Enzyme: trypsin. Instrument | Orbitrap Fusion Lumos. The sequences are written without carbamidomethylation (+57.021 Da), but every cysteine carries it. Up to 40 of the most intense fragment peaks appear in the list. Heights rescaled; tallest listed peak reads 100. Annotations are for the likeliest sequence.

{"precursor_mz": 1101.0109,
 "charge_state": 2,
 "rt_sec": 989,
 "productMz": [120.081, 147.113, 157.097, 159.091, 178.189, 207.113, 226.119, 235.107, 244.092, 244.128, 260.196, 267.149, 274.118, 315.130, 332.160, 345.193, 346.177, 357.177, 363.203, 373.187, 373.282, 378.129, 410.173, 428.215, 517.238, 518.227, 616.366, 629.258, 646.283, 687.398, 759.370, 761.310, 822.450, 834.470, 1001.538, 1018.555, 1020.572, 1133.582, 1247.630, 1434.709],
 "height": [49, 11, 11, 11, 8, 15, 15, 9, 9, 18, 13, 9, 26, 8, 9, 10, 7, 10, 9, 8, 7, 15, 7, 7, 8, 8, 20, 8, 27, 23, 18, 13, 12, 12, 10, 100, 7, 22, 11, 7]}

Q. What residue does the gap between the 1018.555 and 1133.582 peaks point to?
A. With a residue mass of 115.027, aspartate (D) matches the gap of 115.027.

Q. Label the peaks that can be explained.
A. y1 (147.11) | y2 (260.20) | y3 (373.28) | y5 (616.37) | y6 (687.40) | y7 (834.47) | y9 (1018.56) | y10 (1133.58) | y11 (1247.63) | b2 (157.10) | b3 (244.13) | b3-H2O (226.12) | b4-H2O (373.19) | int SF-CO (207.11) | int SF (235.11) | int NE (244.09) | int ANE (315.13) | int PSF (332.16) | int NEI (357.18) | int FDD (378.13) | int FFD (410.17) | int ANEI (428.22) | int PSFAN (517.24) | int PSFANE (646.28) | F immonium (120.08) | W immonium (159.09)

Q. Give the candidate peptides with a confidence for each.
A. VGSFFDDWNDPSFANEIIK (near certain, 99%)

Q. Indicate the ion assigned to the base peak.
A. m/z 1018.555 is assigned as y9, that is, the last 9 residues (PSFANEIIK), charge 1+.

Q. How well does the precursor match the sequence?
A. The calculated m/z comes out at 1101.0129, for an error of -1.8 ppm.